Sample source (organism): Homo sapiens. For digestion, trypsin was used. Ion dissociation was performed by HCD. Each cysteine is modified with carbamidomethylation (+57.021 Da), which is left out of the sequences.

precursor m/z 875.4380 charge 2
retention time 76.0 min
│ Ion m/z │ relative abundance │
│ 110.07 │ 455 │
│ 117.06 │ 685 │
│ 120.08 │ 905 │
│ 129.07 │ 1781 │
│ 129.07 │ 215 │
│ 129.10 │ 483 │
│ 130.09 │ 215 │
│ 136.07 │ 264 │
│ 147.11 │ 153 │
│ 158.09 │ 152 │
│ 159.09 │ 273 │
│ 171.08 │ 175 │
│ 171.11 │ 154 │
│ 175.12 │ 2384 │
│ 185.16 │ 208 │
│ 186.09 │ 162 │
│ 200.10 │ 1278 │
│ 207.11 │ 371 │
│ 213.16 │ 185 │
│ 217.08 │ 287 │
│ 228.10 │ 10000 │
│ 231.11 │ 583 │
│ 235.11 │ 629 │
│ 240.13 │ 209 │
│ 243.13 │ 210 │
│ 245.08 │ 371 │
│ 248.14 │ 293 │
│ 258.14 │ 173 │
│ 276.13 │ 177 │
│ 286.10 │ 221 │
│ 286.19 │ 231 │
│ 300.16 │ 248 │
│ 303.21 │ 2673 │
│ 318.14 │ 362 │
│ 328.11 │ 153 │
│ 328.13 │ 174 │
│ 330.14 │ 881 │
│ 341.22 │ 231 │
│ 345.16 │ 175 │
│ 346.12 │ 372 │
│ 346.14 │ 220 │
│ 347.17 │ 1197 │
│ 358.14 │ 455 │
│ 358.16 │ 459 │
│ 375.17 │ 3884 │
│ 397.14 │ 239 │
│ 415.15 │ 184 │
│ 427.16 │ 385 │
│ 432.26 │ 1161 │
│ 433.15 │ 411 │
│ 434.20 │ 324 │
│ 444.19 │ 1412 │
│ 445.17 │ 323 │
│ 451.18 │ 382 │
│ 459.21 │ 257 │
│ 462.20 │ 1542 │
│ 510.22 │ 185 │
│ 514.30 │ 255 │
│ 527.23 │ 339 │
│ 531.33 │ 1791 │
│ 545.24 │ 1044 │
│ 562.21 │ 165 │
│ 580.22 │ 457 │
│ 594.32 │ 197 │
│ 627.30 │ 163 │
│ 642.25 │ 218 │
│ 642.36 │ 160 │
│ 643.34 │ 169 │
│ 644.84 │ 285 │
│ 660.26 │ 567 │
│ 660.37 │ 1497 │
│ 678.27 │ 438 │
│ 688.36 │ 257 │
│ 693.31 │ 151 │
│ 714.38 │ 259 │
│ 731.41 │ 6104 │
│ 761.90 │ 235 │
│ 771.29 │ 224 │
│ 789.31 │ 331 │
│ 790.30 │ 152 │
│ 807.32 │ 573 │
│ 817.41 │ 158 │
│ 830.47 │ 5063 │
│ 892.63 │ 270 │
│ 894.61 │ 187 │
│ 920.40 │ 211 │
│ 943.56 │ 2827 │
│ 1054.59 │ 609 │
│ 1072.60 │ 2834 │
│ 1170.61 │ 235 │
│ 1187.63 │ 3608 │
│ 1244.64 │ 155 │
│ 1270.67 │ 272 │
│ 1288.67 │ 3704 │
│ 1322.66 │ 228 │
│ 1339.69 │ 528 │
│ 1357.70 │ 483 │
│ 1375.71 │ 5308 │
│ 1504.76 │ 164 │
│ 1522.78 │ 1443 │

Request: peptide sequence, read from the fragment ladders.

The precursor appears at m/z 875.4380 with charge 2+; its neutral mass is 1748.861 Da.

y ions in order from the C-terminus, measured from water plus a proton (19.018):
y1 175.12: +156.10 = R
y2 303.21: +128.09 = K
y3 432.26: +129.05 = E
y4 531.33: +99.07 = V
y5 660.37: +129.04 = E
y6 731.41: +71.04 = A
y7 830.47: +99.06 = V
y8 943.56: +113.09 = L/I
y9 1072.60: +129.04 = E
y10 1187.63: +115.03 = D
y11 1288.67: +101.04 = T
y12 1375.71: +87.04 = S
y13 1522.78: +147.07 = F
What is left from the last y ion to MH+: 227.09 = an unassigned stretch

Series: b; read from: N-terminus; start: a proton (1.007):
b ion 228.10: +227.09 = an unassigned stretch
b ion 375.17: +147.07 = F
b ion 462.20: +87.03 = S
b ion 678.27: +216.07 = a gap (could be D + T, or E + S, in either order)
b ion 807.32: +129.05 = E
b ion 920.40: +113.08 = L/I

These singly charged ions give only part of the sequence: (227.09 Da)FSTDELVAEVEKR. Any L could be I.

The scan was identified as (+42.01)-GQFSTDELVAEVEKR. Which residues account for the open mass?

The gap of 227.09 is (+42.01)-GQ, calculated 227.091.
The whole peptide comes to 1748.858 Da, against 1748.861 measured.

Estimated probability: 0.99
Explained peaks:
120.08: imm(F)
158.09: y1-NH3
171.11: internal VA
175.12: y1
185.16: internal LV-CO
200.10: a2
207.11: internal FS-CO
213.16: internal LV
217.08: internal TD
228.10: b2
235.11: internal FS
240.13: internal EK-H2O
243.13: internal EL
245.08: internal DE
248.14: internal QF-CO
258.14: internal EK
276.13: internal QF
286.19: y2-NH3
300.16: internal VAE
303.21: y2
328.11: internal TDE-H2O
346.12: internal TDE
347.17: a3
358.14: b3-NH3
358.16: internal DEL
375.17: b3
432.26: y3
434.20: a4
444.19: b4-H2O
445.17: b4-NH3
451.18: internal FSTD
459.21: internal TDEL
462.20: b4
514.30: y4-NH3
531.33: y4
545.24: b5-H2O
594.32: y10^2+
642.36: y5-H2O
643.34: y5-NH3
644.84: y11^2+
660.26: b6-H2O
660.37: y5
678.27: b6
688.36: y12^2+
714.38: y6-NH3
731.41: y6
761.90: y13^2+
789.31: b7-H2O
790.30: b7-NH3
807.32: b7
817.41: y14-NH3^2+
830.47: y7
920.40: b8
943.56: y8
1054.59: y9-H2O
1072.60: y9
1170.61: y10-NH3
1187.63: y10
1270.67: y11-H2O
1288.67: y11
1357.70: y12-H2O
1375.71: y12
1504.76: y13-H2O
1522.78: y13